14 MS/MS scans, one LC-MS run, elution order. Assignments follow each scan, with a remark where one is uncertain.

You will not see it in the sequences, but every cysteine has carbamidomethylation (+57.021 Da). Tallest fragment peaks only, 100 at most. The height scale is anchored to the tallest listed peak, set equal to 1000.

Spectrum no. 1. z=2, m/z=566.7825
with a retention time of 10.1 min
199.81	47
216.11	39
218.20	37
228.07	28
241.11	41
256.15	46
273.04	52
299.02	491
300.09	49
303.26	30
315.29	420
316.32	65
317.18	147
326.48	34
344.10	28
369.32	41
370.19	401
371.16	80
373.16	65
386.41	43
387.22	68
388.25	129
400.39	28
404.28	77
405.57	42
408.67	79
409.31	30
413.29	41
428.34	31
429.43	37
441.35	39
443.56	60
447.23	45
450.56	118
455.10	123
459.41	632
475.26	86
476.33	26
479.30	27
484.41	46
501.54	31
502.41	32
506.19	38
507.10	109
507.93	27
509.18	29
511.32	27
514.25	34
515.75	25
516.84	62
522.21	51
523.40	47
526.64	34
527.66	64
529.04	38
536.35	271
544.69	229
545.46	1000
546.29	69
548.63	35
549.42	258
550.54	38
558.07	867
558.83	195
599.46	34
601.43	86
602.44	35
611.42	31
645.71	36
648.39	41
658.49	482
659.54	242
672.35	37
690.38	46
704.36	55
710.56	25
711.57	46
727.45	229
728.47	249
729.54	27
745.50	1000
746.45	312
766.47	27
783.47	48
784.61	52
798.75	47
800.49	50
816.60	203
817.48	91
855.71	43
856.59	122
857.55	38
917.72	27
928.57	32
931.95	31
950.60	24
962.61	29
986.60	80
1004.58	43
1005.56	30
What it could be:
1. (+43.01)-GDTASGGTKPAK (prob. 90%)
Cleavages seen: 9 of 11
Protein: Elongation factor P (efp, P49778)
Ion assignments: b(2)+ (216.11); y(2)+ (218.20); y(3)+ (315.29); b(3)+ (317.18); b(4)-H2O+ (370.19); b(4)-H2O+ isotope (371.16); b(4)+ (388.25); a(5)+ (447.23); y(10)-H2O++ (450.56); y(10)++ (459.41); b(5)+ (475.26); b(5)+ isotope (476.33); b(6)-H2O+ (514.25); prec-H2O++ (558.07); y(6)+ (601.43); y(6)+ isotope (602.44); y(7)+ (658.49); y(7)+ isotope (659.54); b(8)-H2O+ (672.35); b(8)+ (690.38); y(8)-H2O+ (727.45); y(8)-NH3+ (728.47); y(8)-NH3+ isotope (729.54); y(8)+ (745.50); y(8)+ isotope (746.45); b(9)-H2O+ (800.49); y(9)+ (816.60); y(9)+ isotope (817.48); b(11)+ (986.60)

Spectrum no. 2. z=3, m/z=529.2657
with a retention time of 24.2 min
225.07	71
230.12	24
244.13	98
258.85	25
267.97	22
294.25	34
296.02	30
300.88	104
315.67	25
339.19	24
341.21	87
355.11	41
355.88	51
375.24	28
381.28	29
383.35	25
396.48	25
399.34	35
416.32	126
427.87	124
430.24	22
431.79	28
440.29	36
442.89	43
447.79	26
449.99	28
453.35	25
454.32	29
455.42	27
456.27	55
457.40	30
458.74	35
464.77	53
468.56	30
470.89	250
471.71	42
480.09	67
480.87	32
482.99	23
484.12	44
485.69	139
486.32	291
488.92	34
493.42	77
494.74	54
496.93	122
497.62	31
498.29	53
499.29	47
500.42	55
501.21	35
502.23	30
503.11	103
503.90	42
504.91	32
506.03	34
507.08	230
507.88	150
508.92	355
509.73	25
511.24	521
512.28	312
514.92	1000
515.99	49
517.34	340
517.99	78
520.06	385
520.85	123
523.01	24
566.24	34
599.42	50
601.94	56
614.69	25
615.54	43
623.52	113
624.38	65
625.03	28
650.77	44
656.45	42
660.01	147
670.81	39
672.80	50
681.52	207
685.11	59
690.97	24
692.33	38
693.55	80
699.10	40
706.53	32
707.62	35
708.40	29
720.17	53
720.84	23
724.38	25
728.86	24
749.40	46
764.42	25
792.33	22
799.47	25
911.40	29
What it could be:
1. (+43.01)-SHANIGTIGHVDHGK (prob. 80%)
Ion assignments: b(3)+ (339.19); y(3)+ (341.21); y(4)+ (456.27); y(14)+++ (486.32); y(10)++ (511.24); b(5)+ (566.24); b(12)++ (623.52); y(13)++ (660.01); y(6)+ (692.33); b(7)+ (724.38); y(7)+ (749.40)

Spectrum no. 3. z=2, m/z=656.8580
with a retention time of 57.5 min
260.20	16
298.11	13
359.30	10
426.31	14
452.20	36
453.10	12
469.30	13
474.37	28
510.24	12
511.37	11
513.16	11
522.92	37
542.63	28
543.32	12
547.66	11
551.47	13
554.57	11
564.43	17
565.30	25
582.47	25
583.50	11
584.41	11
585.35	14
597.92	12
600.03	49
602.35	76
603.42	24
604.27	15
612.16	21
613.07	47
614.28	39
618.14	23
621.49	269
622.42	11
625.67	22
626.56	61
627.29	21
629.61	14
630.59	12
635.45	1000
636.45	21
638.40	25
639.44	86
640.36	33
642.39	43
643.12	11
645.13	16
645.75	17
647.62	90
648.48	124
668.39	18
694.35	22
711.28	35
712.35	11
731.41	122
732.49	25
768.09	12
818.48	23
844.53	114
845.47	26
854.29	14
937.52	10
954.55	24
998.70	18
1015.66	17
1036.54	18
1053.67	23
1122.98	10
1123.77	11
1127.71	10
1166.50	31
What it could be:
1. APEK(+43.01)IEQDVIK (prob. 80%)
2. (+43.01)-APEKIEQDVIK (prob. 10%)
Protein: Iron(3+)-hydroxamate-binding protein YxeB (yxeB, P54941)
Ion assignments (first sequence): b(4)-NH3+ (452.20); b(4)-NH3+ isotope (453.10); y(4)+ (474.37); b(5)-NH3+ (565.30); b(5)+ (582.47); b(5)+ isotope (583.50); y(5)+ (602.35); y(5)+ isotope (603.42); y(10)++ (621.49); prec-H2O++ (647.62); b(6)-NH3+ (694.35); b(6)+ (711.28); b(6)+ isotope (712.35); y(6)+ (731.41); y(6)+ isotope (732.49); y(7)+ (844.53); y(7)+ isotope (845.47); b(8)+ (954.55); b(9)+ (1053.67); b(10)+ (1166.50)

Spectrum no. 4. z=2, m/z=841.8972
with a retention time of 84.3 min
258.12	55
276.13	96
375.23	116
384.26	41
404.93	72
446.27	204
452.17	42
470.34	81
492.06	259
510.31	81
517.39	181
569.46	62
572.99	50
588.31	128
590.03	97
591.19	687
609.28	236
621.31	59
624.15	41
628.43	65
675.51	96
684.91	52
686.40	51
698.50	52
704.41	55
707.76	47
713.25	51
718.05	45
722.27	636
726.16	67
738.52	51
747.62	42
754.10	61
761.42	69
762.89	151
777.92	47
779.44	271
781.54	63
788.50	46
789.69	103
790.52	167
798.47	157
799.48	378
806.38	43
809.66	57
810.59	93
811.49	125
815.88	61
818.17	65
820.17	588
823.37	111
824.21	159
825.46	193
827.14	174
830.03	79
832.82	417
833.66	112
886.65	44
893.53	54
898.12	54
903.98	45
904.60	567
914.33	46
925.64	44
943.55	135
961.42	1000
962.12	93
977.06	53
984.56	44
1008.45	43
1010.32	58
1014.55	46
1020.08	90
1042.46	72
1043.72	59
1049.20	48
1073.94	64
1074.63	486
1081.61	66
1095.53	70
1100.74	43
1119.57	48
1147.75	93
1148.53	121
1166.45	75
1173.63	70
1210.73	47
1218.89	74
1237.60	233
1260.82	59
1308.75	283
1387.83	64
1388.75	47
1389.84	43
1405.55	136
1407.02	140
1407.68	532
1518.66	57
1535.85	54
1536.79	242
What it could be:
1. (+43.01)-DTYSVIGGGDSAAAVEK (prob. 90%)
Cleavages seen: 14 of 16
Protein: Phosphoglycerate kinase (pgk, P40924)
Ion assignments: y(2)+ (276.13); y(3)+ (375.23); y(4)+ (446.27); b(4)+ (510.31); y(5)+ (517.39); y(6)+ (588.31); b(5)-H2O+ (591.19); b(5)+ (609.28); y(7)+ (675.51); b(6)-H2O+ (704.41); b(6)+ (722.27); b(7)-H2O+ (761.42); y(16)++ (762.89); b(7)+ (779.44); y(8)+ (790.52); prec-H2O++ (832.82); b(9)+ (893.53); y(10)+ (904.60); y(11)-H2O+ (943.55); y(11)+ (961.42); b(10)+ (1008.45); y(12)+ (1074.63); b(11)+ (1095.53); b(12)-H2O+ (1148.53); b(12)+ (1166.45); y(13)+ (1173.63); b(13)+ (1237.60); y(14)+ (1260.82); b(14)+ (1308.75); b(15)+ (1407.68); b(16)-H2O+ (1518.66); b(16)+ (1536.79)

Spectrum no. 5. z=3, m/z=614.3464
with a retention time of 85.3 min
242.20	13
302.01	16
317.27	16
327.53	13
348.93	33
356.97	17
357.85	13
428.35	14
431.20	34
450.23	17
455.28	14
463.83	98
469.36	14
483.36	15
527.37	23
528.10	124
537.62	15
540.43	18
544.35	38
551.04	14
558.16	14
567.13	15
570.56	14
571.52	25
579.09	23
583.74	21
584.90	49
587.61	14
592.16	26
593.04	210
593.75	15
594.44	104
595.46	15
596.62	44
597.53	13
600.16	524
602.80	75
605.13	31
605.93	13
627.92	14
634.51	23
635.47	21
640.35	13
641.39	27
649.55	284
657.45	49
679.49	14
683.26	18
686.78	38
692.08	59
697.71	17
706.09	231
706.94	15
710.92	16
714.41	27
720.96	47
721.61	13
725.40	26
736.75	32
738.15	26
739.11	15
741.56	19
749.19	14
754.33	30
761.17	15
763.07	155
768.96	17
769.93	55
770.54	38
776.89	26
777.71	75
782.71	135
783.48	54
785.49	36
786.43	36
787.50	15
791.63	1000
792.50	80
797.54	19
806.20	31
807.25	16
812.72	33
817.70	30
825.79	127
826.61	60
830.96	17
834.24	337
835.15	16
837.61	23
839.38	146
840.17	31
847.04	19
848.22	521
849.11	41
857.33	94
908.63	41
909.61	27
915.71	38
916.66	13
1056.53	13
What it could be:
1. (+43.01)-GIRVARTEEELINGIK (prob. 80%)
Ion assignments: y(4)+ (431.20); b(8)++ (463.83); b(14)+++ or b(9)++ (528.10); y(5)+ (544.35); b(10)++ (593.04); b(11)++ (649.55); y(6)+ (657.45); b(12)++ (706.09); b(13)++ (763.07); b(14)-H2O++ (782.71); b(14)++ (791.63); b(15)-H2O++ or b(15)-NH3++ (839.38); b(15)++ (848.22); y(8)+ (915.71); y(8)+ isotope (916.66)

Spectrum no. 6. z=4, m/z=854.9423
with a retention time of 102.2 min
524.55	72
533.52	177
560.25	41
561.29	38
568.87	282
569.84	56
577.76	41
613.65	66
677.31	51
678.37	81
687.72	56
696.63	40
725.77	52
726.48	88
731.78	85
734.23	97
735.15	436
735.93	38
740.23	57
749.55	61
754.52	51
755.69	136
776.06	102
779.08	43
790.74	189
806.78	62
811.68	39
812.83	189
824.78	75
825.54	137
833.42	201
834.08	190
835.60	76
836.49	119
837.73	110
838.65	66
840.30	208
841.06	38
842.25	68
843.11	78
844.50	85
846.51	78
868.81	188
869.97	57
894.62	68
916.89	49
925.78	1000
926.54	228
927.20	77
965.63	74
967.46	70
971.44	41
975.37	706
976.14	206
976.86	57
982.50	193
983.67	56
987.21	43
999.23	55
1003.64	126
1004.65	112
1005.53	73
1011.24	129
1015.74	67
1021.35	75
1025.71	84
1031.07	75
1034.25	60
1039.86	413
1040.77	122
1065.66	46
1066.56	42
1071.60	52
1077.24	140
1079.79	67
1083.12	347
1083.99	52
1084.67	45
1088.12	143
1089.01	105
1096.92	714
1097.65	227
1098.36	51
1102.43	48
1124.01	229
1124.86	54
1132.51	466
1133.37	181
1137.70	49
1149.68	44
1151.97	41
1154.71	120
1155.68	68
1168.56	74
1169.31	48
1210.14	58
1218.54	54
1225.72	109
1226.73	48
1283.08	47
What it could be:
1. (+43.01)-QESPRLVETAANEVNGVILVDHNERQQSIK (prob. 45%)
Ion assignments: b(13)++ (735.15); b(6)+ (754.52); b(7)-NH3+ (836.49); y(15)++ (868.81); y(16)++ (925.78); y(17)++ (975.37); b(8)+ (982.50); b(8)+ isotope (983.67); y(18)++ or y(28)+++ (1039.86); y(19)++ (1096.92); y(20)++ (1132.51); b(10)+ (1154.71); b(10)+ isotope (1155.68); b(11)+ (1225.72); b(11)+ isotope (1226.73)

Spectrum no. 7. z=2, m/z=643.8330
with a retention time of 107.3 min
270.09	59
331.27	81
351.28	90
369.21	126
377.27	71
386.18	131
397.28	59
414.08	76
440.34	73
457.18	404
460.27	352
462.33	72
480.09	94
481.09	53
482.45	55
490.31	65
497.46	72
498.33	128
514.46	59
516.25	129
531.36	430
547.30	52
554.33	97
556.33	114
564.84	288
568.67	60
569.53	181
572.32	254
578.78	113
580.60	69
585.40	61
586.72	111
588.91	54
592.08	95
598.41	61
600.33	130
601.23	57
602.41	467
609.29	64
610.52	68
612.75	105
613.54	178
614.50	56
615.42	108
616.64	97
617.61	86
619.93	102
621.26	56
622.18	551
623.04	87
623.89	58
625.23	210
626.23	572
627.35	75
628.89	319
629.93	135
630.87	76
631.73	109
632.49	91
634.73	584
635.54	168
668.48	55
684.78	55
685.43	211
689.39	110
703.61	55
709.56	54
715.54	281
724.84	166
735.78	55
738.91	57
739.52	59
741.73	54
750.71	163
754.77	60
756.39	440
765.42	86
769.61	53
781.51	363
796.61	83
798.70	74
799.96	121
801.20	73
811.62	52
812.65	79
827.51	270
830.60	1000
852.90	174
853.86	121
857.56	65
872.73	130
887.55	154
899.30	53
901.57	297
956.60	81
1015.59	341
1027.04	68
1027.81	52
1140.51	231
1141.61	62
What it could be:
1. (+43.01)-DINADLAAEALK (prob. 85%)
Cleavages seen: 10 of 11
Protein: Chromosomal replication initiator protein DnaA (dnaA, P05648)
Ion assignments: y(3)+ (331.27); b(3)-NH3+ (369.21); b(3)+ (386.18); b(4)-NH3+ (440.34); b(4)+ (457.18); y(4)+ (460.27); y(5)+ (531.36); b(5)-H2O+ (554.33); y(11)++ (564.84); b(5)+ (572.32); y(6)-NH3+ (585.40); y(6)+ (602.41); prec-H2O++ (634.73); b(6)+ (685.43); y(7)+ (715.54); b(7)+ (756.39); b(8)+ (827.51); y(8)+ (830.60); y(9)+ (901.57); b(9)+ (956.60); y(10)+ (1015.59); b(11)+ (1140.51); b(11)+ isotope (1141.61)

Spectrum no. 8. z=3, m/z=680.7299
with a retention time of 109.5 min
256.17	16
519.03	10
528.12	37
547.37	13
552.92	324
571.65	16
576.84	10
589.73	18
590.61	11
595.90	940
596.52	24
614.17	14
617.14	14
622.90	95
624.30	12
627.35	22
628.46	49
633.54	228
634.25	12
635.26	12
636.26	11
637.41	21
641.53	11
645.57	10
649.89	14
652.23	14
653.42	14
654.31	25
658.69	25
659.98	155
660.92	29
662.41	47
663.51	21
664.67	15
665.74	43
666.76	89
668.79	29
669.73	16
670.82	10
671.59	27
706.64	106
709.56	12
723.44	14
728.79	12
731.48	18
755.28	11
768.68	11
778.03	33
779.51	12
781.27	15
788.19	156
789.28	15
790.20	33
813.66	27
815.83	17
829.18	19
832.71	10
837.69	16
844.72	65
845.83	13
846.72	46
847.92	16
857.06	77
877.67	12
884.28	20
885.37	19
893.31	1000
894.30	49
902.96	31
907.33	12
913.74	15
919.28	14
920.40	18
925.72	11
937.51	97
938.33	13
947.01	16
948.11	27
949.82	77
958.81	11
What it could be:
1. (+43.01)-VLPIYGGQDIGRQIRALK (prob. 40%)
Ion assignments: y(9)++ (528.12); y(16)+++ (595.90); y(17)+++ (633.54); y(13)++ (706.64); y(14)++ (788.19); y(15)++ (844.72); y(16)++ (893.31); y(17)++ (949.82)

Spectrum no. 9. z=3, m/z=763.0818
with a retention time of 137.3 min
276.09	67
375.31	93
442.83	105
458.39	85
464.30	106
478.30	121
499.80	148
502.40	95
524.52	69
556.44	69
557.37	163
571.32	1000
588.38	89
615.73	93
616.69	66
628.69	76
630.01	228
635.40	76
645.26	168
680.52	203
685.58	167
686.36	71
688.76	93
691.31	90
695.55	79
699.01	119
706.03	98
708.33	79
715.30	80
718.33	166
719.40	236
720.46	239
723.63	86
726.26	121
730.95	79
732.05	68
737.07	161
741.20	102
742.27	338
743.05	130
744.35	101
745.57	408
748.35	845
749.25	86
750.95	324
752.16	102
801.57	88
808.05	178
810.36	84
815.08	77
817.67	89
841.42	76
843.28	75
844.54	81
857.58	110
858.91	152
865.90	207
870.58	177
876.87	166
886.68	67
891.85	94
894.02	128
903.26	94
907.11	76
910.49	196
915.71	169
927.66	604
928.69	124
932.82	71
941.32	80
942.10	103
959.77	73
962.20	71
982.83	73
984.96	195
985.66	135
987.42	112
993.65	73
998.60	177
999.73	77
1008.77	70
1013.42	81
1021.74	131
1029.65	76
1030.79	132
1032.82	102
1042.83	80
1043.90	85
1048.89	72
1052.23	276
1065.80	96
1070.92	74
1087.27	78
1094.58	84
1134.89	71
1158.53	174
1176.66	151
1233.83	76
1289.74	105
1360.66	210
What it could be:
1. AIDSAVEELTFIAGQK(+43.01)PVVTR (prob. 90%)
Cleavages seen: 15 of 20
Protein: Large ribosomal subunit protein uL5 (rplE, P12877)
Ion assignments: y(2)+ (276.09); y(3)+ (375.31); b(5)+ (458.39); y(10)++ (556.44); b(6)+ (557.37); y(5)+ (571.32); y(11)++ (630.01); b(12)++ (645.26); y(12)++ (680.52); y(13)++ (737.07); y(6)+ (742.27); y(14)++ (801.57); b(16)++ (858.91); y(15)++ (865.90); y(7)+ (870.58); b(9)-H2O+ or y(8)-NH3+ (910.49); y(16)++ (915.71); y(8)+ (927.66); y(8)+ isotope (928.69); y(9)+ (998.60); y(9)+ isotope (999.73); b(10)+ (1029.65); y(19)++ (1052.23); b(11)+ (1176.66); b(12)+ (1289.74); b(13)+ (1360.66)

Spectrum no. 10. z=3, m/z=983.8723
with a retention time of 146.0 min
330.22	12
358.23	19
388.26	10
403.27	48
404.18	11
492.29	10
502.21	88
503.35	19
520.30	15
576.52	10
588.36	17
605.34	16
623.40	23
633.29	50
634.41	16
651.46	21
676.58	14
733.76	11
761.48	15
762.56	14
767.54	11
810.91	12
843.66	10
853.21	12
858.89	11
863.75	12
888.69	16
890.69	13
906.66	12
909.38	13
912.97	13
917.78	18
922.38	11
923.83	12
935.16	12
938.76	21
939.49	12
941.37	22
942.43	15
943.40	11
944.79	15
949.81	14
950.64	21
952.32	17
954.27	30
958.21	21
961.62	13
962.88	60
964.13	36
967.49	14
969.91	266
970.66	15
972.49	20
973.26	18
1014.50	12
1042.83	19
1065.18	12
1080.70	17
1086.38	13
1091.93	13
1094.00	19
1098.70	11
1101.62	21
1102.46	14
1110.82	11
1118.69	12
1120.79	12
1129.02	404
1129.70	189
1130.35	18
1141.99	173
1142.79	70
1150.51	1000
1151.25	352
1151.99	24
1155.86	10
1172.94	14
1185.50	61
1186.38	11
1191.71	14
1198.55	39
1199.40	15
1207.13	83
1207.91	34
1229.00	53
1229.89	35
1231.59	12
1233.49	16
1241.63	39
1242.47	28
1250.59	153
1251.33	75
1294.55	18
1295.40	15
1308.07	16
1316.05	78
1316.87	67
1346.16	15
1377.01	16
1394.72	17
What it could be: no confident match

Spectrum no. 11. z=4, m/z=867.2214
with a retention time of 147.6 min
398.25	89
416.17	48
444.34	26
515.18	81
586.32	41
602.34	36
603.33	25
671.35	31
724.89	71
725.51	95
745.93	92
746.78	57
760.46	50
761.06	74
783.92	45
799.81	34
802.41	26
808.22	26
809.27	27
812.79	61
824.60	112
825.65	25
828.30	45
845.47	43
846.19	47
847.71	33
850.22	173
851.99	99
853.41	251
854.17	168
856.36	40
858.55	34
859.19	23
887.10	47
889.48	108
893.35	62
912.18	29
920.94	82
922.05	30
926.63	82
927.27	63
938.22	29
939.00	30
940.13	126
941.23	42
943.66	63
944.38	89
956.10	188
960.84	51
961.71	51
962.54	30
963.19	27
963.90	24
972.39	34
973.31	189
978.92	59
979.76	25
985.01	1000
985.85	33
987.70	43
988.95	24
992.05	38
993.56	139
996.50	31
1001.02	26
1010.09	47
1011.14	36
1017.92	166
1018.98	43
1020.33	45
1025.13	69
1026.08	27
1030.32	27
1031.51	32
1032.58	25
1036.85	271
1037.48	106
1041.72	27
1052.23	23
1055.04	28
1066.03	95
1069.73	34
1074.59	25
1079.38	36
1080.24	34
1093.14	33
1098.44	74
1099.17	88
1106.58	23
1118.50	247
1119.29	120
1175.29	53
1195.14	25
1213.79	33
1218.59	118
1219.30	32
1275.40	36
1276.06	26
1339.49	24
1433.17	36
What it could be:
1. (+43.01)-DLSGVSSTQISLPFITAGEAGPLHLELTLTRAK (prob. 85%)
Cleavages seen: 14 of 32
Protein: Chaperone protein DnaK (dnaK, P17820)
Ion assignments: b(4)-H2O+ (398.25); b(4)+ (416.17); b(5)+ (515.18); b(6)+ (602.34); y(21)+++ (745.93); y(7)+ (802.41); y(24)+++ (850.22); y(16)++ (853.41); y(17)++ (889.48); y(26)+++ (926.63); y(28)+++ (985.01); y(29)+++ (1017.92); b(10)+ (1031.51); b(10)+ isotope (1032.58); y(30)+++ (1036.85); y(31)+++ (1066.03); y(20)++ (1069.73); b(11)+ (1118.50); y(23)++ (1218.59)

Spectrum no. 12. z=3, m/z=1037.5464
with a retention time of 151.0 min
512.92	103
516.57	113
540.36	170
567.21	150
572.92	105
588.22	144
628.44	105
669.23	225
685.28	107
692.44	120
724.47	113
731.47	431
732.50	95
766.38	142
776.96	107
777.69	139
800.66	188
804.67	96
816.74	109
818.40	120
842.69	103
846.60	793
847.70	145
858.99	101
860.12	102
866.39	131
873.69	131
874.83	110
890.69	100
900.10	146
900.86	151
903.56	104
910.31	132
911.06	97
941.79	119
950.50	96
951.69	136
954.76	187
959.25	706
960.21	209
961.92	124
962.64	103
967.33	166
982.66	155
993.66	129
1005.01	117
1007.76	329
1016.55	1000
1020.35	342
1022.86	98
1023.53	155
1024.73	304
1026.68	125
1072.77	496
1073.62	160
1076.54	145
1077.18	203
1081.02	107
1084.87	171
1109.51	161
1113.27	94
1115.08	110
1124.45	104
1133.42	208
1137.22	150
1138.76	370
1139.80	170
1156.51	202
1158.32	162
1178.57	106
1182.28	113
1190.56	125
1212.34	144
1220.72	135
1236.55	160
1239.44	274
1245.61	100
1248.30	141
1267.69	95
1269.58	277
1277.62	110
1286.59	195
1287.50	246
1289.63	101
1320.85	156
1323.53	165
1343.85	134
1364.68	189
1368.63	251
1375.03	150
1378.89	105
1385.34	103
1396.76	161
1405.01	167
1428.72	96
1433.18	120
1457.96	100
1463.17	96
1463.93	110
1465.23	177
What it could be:
1. (+43.01)-AATGTIQNGVTVIVDGINGDVIIDPSAETVK (prob. 30%)
Ion assignments: y(7)+ (731.47); y(7)+ isotope (732.50); y(8)+ (846.60); y(8)+ isotope (847.70); y(9)+ (959.25); y(9)+ isotope (960.21); b(21)++ (1020.35); y(10)+ (1072.77); y(10)+ isotope (1073.62); b(22)++ (1076.54); b(12)+ (1156.51); b(24)++ (1190.56); b(13)+ (1269.58); y(12)+ (1286.59); b(14)+ (1368.63); b(29)++ (1433.18); y(29)++ (1463.17)

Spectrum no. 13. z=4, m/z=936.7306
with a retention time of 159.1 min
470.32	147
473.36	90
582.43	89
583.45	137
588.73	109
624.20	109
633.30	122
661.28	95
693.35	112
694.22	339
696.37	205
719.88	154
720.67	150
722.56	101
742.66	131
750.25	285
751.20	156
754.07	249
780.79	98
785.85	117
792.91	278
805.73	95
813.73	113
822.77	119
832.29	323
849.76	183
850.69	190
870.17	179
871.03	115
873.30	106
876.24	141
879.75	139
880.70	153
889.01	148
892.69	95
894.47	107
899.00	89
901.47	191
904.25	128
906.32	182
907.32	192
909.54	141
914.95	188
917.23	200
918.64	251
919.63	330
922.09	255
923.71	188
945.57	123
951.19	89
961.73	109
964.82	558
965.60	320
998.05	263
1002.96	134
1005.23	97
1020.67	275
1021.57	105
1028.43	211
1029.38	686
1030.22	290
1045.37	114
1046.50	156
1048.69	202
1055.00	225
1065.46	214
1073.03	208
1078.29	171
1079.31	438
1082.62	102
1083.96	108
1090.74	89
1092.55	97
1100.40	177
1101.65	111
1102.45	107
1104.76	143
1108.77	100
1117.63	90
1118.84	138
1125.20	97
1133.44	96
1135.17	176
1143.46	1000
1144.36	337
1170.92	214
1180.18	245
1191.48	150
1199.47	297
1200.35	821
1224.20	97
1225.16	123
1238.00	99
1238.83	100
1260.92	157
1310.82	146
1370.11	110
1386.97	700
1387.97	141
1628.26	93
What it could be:
1. (+43.01)-LGANAILGVSMACARAAADFLQIPLYQYLGGFNSK (prob. 35%)
Ion assignments: b(5)+ (470.32); b(6)+ (583.45); y(12)++ (694.22); b(7)+ (696.37); y(7)+ (722.56); y(26)+++ (964.82); y(19)++ (1073.03); y(20)++ (1108.77); y(12)+ (1386.97); y(12)+ isotope (1387.97)

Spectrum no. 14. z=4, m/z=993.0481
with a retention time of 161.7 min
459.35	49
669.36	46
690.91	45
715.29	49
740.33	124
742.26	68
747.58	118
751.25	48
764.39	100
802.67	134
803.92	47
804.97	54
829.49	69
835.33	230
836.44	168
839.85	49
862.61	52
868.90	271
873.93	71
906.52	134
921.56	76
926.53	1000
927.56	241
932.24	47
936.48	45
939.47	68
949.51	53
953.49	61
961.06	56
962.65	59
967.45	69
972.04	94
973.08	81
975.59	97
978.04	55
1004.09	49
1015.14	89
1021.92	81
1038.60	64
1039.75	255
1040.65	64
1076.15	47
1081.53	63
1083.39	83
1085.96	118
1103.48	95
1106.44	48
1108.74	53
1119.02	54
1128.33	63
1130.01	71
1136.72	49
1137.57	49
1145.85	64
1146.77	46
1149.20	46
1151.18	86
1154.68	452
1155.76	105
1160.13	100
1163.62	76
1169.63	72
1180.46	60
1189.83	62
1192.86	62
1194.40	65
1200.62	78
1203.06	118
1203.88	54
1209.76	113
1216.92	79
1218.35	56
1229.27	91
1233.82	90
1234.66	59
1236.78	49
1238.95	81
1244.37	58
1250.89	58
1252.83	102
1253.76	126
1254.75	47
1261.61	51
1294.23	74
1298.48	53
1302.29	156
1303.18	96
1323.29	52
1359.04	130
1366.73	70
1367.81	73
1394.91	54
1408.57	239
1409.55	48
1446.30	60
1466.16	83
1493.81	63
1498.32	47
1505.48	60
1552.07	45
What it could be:
1. VSVIGAGFTGATTAFLIAQK(+43.01)ELADVVLVDIPQLENPTK (prob. 35%)
Ion assignments: y(4)+ (459.35); b(16)++ (747.58); y(7)+ (829.49); y(8)+ (926.53); y(8)+ isotope (927.56); y(9)+ (1039.75); y(9)+ isotope (1040.65); y(10)+ (1154.68); y(10)+ isotope (1155.76); b(24)++ (1203.06); b(14)+ (1233.82); b(14)+ isotope (1234.66); y(22)++ (1238.95); b(25)++ (1252.83); y(11)+ (1253.76); y(11)+ isotope (1254.75); b(26)++ (1302.29); b(27)++ (1359.04); y(12)+ (1366.73); y(12)+ isotope (1367.81); b(28)++ (1408.57); b(29)++ (1466.16); b(16)+ (1493.81); y(27)++ (1505.48)

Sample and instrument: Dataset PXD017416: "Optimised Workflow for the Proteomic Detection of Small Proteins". Origin (species): Bacillus subtilis subsp. subtilis str. 168. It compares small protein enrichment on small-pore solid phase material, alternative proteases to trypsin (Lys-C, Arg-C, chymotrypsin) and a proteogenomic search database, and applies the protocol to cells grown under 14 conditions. Sample details: strain: 168 trp+; material: cells; extract: Lys-C digest; method: LTQ Orbitrap Elite, CID. The protease used was trypsin. Which fragmentation method? CID. Fragment masses are of low resolution, good to about 0.5 m/z.